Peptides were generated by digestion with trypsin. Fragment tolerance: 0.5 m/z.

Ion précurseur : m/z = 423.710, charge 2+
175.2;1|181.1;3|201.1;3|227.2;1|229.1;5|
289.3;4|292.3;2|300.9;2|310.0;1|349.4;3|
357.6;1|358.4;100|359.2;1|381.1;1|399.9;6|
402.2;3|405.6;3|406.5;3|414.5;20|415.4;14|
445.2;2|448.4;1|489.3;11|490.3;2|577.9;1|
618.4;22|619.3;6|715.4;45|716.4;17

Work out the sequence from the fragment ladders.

At charge 2+, a precursor m/z of 423.710 gives a neutral mass of 845.405 Da.

y ions read from the C-terminal end; the starting point is water plus a proton (19.018):
y1 175.2: +156.2 = R
y2 289.3: +114.1 = N
y3 402.2: +112.9 = L/I
y4 489.3: +87.1 = S
y5 618.4: +129.1 = E
y6 715.4: +97.0 = P
MH+ - last y ion: 131.0 = M

b ions, from the N-terminus, starting at a proton (1.007):
b2 229.1: +228.1 = maybe D + L/I, or E + V, or M + P, or N + N; order not shown
b4 445.2: +216.1 = maybe C + L/I, or D + T, or E + S; order not shown
Beyond the last b ion, up to the whole peptide (MH+, less water): 383.2 = residues left unassigned

So the match is MPESINR, and its mass works out to 845.407 Da. The mass differences alone cannot distinguish L from I.

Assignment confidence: 99%
Assigned peaks:
175.2	y1
201.1	a2
229.1	b2
289.3	y2
349.4	y6-H2O++
358.4	y6++
402.2	y3
414.5	prec-H2O++
445.2	b4
489.3	y4
490.3	y4 M+1
618.4	y5
619.3	y5 M+1
715.4	y6
716.4	y6 M+1